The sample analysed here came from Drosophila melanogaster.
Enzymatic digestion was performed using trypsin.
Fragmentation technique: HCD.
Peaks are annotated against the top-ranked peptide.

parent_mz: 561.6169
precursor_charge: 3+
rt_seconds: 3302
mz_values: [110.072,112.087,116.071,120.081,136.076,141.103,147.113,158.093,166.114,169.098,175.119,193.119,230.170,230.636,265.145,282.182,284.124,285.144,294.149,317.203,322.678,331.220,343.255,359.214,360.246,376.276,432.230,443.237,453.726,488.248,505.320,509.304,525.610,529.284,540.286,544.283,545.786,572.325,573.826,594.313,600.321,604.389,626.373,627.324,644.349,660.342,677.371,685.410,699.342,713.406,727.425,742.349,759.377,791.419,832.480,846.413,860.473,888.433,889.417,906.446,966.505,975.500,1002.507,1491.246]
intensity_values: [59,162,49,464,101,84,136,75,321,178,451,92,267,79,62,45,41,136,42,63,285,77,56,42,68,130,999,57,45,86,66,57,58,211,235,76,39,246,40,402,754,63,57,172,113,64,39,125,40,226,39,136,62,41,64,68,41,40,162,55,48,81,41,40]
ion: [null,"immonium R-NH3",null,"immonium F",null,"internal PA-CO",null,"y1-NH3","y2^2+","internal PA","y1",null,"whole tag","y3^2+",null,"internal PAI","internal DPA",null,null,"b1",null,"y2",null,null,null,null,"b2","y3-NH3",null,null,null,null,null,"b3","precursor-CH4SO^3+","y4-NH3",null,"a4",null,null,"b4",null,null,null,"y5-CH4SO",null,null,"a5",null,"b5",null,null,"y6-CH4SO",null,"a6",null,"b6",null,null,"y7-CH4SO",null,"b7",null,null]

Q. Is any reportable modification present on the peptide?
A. Yes. The peptide carries the following: a TMT 6/10/11-plex tag on the N-terminus and oxidation on M8.

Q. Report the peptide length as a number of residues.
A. A total of 12 residues.

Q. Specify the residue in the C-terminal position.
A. R, that is, arginine.

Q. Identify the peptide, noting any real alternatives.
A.
* (+229.16)-SDPAIFDM(+15.99)TERR (0.99)

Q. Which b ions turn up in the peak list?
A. b1, b2, b3, b4, b5, b6 and b7.